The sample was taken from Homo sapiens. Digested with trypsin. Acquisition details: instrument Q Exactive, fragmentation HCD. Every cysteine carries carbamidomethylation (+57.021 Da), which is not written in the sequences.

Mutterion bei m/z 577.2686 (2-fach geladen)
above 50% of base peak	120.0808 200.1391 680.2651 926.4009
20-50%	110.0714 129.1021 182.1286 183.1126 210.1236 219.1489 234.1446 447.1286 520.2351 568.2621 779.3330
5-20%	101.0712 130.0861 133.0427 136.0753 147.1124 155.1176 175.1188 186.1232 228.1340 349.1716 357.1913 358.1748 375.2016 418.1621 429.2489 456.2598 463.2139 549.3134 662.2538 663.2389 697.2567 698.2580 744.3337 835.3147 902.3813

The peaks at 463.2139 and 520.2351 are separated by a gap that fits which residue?
The gap equals 57.0212 and corresponds to glycine (G), which has a residue mass of 57.0215.

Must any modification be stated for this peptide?
None to report.

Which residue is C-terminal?
Lysine, i.e. K.

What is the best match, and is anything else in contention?
QVFVCGNDSK, probability 99%

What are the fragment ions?
a1+ (101.0712), F immonium (120.0808), y1-H2O+ (129.1021), y1-NH3+ (130.0861), C(cam) immonium (133.0427), y1+ (147.1124), a2+ (200.1391), b2-H2O+ (210.1236), b2+ (228.1340), y2+ (234.1446), y3+ (349.1716), b3-H2O+ (357.1913), b3-NH3+ (358.1748), b3+ (375.2016), int. CGND (447.1286), b4-H2O+ (456.2598), y4+ (463.2139), y5+ (520.2351), prec-H2O++ (568.2621), y6-H2O+ (662.2538), y6-NH3+ (663.2389), y6+ (680.2651), y7+ (779.3330), b8-H2O+ (902.3813), y8+ (926.4009)

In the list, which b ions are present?
b2 and b3.

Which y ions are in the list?
y1, y2, y3, y4, y5, y6, y7 and y8.